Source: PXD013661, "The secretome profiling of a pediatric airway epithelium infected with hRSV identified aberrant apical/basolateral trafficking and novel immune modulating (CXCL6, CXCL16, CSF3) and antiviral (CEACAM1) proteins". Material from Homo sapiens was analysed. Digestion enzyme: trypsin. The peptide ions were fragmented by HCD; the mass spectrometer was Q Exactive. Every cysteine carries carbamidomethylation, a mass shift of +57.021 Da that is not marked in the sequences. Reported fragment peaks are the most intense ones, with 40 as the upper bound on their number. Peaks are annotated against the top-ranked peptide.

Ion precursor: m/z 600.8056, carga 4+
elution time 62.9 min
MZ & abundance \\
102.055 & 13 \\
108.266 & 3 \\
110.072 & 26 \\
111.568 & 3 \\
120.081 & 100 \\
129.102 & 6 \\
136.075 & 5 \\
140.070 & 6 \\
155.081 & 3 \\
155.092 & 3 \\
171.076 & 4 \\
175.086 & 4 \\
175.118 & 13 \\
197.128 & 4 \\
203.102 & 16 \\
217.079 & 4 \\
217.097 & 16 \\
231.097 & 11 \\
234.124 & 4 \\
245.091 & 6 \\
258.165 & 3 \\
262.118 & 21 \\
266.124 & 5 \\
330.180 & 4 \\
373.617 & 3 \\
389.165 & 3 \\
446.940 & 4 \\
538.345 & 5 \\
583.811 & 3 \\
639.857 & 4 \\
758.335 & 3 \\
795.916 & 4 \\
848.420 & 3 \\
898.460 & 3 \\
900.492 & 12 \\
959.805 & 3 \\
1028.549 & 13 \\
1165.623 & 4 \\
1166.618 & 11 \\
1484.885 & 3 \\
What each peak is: 175.12 -> y1, 538.35 -> y4, 900.49 -> y7, 1028.55 -> y8, 1165.62 -> y9, 639.86 -> y10^2+, 898.46 -> y15^2+, 262.12 -> b2, 245.09 -> b2-NH3, 234.12 -> a2, 203.10 -> int(TE-CO), 231.10 -> int(TE), 266.12 -> int(HQ), 389.17 -> int(TSEA), 102.06 -> E immonium, 110.07 -> H immonium, 120.08 -> F immonium
ID: FNLTETSEAEIHQSFQHLLR 0.90
Formula: C106H162N30O34 | Monoisotopic mass: 2399.1870 Da | Precursor error: +2.6 ppm | Protein: Alpha-1-antichymotrypsin (SERPINA3, P01011) | Protein positions: 105-124 | Species: Homo sapiens | Residues the ladder does not order: F1-N2, L3-E5, T6-E10, S14-Q16, H17-L19